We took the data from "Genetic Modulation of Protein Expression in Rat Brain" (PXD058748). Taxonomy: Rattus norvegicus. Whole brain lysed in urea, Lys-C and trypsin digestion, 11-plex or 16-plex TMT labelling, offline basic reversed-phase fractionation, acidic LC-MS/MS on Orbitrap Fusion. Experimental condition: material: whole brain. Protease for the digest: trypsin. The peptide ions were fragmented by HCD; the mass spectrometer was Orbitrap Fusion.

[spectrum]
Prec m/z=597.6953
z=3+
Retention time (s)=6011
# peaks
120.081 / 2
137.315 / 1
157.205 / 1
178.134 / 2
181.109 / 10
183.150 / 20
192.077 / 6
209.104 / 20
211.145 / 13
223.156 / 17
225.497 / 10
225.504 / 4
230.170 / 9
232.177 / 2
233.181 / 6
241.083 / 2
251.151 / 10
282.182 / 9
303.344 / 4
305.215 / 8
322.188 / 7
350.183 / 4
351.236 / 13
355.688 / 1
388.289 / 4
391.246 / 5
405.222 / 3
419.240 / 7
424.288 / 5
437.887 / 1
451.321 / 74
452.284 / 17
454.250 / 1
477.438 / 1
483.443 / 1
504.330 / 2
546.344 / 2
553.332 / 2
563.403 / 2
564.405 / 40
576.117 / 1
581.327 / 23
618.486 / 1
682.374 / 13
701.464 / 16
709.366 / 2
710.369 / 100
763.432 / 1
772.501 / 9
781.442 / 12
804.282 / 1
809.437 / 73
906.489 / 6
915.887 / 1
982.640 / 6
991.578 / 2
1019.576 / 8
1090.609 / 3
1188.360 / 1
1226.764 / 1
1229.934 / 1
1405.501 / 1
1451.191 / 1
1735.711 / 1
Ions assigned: {"451.321": "y1+", "564.405": "y2+", "701.464": "y3+", "351.236": "y3++", "772.501": "y4+", "982.640": "y6+", "452.284": "b1+", "581.327": "b2+", "710.369": "b3+", "809.437": "b4+", "906.489": "b5+", "1019.576": "b6+", "1090.609": "b7+", "424.288": "a1+", "553.332": "a2+", "682.374": "a3+", "781.442": "a4+", "991.578": "a6+", "181.109": "internal AH-CO", "183.150": "internal PI-CO", "209.104": "internal AH", "211.145": "internal PI", "223.156": "internal HI-CO", "251.151": "internal HI", "282.182": "internal PIA", "322.188": "internal IAH", "419.240": "internal PIAH", "120.081": "Imm-F", "305.215": "tag ion"}
Candidates:
1) (tmtpro)-FEEVPIAHIK(tmtpro): very strong, 99%
Modified residues: a TMTpro tag on the N-terminus and a TMTpro tag on K10
Calculated mass: 1790.0588 Da
Mass error: +3.0 ppm
Protein's organism: Rattus norvegicus
Measured neutral mass: 1790.064 Da